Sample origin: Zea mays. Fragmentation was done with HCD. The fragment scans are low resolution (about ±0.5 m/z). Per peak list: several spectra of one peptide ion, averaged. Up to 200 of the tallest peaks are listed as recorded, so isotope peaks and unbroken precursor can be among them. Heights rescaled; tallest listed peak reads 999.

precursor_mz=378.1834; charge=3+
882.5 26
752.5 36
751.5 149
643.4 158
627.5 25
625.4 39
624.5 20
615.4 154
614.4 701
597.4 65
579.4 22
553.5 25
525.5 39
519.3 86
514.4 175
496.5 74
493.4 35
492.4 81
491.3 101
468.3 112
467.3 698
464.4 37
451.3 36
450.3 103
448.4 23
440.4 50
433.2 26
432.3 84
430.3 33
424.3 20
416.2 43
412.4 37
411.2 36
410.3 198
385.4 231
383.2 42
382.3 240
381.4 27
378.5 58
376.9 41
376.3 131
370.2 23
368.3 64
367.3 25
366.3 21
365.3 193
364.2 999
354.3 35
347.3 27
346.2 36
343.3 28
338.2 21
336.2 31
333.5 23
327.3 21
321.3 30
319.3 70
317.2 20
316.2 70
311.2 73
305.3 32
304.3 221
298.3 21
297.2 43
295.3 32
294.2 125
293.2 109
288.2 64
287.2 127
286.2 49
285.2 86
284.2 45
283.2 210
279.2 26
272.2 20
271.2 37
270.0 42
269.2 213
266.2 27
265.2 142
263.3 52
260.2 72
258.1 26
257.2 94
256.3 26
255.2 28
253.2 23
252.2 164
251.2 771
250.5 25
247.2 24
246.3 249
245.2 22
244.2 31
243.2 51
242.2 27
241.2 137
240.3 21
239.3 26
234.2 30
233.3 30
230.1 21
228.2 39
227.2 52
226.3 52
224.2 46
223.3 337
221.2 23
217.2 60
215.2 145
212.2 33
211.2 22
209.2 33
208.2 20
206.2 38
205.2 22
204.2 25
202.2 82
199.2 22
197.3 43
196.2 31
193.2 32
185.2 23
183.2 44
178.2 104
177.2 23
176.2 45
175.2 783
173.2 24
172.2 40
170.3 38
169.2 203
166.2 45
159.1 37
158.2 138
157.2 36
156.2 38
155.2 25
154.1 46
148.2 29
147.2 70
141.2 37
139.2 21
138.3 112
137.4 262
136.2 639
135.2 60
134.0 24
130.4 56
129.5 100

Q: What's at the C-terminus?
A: It is arginine (R).

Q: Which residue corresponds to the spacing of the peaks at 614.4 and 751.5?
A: Taking the difference yields 137.1, in agreement with histidine (H), residue mass 137.1.

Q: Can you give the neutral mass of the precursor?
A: Taking the proton mass 1.00728 off the m/z and then multiplying by 3 gives 1131.528 Da.

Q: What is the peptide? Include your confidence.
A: HLMHFYER
Probability correct: 0.99
Next best: none close

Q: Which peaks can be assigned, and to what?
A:
  175.2 y1 +R
  304.3 y2 +E
  467.3 y3 +Y
  614.4 y4 +F
  751.5 y5 +H
  882.5 y6 +M
  251.2 b2 +HL
  382.3 b3 +M
  519.3 b4 +H
  158.2 y1-NH3
  287.2 y2-NH3
  450.3 y3-NH3
  364.2 b3-H2O
  223.3 a2
  354.3 a3
  136.2 imm(Y)
  365.3 b3-H2O iso1
  383.2 b3 iso1
  451.3 y3-NH3 iso1
  468.3 y3 iso1
  615.4 y4 iso1
  752.5 y5 iso1

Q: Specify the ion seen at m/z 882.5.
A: The ion at m/z 882.5 is y6, corresponding to the last 6 residues (MHFYER), charge 1+.